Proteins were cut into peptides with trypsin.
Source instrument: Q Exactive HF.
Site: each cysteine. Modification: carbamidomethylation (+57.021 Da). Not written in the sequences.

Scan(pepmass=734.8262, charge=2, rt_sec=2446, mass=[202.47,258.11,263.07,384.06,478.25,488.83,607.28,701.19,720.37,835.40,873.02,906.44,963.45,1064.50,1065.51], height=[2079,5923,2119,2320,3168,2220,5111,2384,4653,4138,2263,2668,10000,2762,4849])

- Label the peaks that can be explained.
  y4 = 478.25; y5 +E = 607.28; y6 +I = 720.37; y7 +D = 835.40; y8 +A = 906.44; y9 +G = 963.45; y10 +T = 1064.50; b3 +AAD = 258.11; internal DM(ox) = 263.07

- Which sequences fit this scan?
  * AADM(ox)TGADIEAMTR	0.99

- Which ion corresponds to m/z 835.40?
  The peak at m/z 835.40 comes from y7, that is, the last 7 residues (DIEAMTR), charge 1+.